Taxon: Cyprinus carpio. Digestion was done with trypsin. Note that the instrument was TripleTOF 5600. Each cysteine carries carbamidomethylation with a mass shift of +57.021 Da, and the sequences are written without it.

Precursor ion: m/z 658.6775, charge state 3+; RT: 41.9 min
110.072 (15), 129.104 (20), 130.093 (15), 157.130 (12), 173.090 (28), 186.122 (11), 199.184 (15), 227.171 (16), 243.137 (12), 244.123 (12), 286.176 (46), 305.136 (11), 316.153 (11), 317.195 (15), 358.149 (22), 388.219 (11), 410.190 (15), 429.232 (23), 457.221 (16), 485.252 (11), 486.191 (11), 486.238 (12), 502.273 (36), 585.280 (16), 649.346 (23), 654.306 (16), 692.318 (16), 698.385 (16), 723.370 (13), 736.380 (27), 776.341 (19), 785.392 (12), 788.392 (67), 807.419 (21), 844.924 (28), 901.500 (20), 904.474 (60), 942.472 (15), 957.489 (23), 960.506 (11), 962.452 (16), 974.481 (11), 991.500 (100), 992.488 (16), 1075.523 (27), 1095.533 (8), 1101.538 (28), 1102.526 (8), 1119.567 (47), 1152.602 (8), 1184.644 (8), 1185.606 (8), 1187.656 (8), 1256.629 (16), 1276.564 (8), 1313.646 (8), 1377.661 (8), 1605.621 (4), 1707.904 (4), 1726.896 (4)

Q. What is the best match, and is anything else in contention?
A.
1. TALIVYGHQSPASFNAAAR - confident, 99%

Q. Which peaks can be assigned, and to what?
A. 110.072 = H immonium, 173.090 = b2, 286.176 = b3, 317.195 = y3, 457.221 = internal VYGH, 485.252 = y5-17, 502.273 = y5, 649.346 = y6, 736.380 = y7, 785.392 = b15-17(2+), 788.392 = y15(2+), 807.419 = y8, 844.924 = y16(2+), 904.474 = y9, 974.481 = y10-17, 991.500 = y10, 1101.538 = y11-18, 1102.526 = y11-17, 1119.567 = y11, 1256.629 = y12, 1313.646 = y13

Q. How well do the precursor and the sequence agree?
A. m/z (calc) = 658.6779; error = -0.6 ppm.

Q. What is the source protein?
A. NAD(P)H dehydrogenase [quinone] 1 (nqo1, A0A9R0A3T6), residues 12 to 30; number of other genes with the same peptide: 1.

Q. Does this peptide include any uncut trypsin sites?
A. None.

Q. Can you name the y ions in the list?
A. y3, y5, y6, y7, y8, y9, y10, y11, y12, y13, y15 and y16.